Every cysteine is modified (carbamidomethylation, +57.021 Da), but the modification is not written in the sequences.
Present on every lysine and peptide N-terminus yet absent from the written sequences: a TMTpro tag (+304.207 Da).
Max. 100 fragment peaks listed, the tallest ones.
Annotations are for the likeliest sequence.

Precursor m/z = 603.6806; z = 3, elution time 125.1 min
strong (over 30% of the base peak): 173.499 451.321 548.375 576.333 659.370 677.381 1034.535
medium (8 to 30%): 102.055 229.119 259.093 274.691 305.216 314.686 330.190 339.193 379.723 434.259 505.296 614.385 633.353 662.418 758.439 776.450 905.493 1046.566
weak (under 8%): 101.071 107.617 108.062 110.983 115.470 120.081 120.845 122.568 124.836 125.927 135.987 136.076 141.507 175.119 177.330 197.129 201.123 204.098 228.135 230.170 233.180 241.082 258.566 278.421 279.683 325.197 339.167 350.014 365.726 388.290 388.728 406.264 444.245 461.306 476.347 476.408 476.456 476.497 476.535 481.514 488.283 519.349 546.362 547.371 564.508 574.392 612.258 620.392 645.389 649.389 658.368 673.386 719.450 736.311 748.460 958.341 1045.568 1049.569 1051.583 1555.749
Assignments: y1+ +K (451.32); y2+ +P (548.38); y2++ (274.69); y3+ +N (662.42); b1+ +E (434.26); b2+ +A (505.30); b3+ +A (576.33); b4+ +T (677.38); b5+ +V (776.45); b6+ +E (905.49); b7+ +E (1034.54); y3-NH3+ (645.39); b4-H2O+ (659.37); b5-H2O+ (758.44); a1+ (406.26); a4+ (649.39); a5+ (748.46); internal TV (201.12); internal LN (228.14); internal VE (229.12); internal EE-H2O (241.08); internal EE (259.09); imm(E) (102.06); whole tag (305.22)
Interpretation: EAATVEELNPK
How sure: 99%
PTMs: only the fixed ones | Error: +1.3 ppm | Bond coverage: 10 of 10 | Protein: Nucleosome assembly protein 1-like 4 (Nap1l4, Q78ZA7)

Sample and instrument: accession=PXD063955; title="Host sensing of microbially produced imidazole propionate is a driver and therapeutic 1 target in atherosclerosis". Source organism: Mus musculus. For digestion, trypsin was used. Spectra were recorded on Orbitrap Fusion using HCD fragmentation.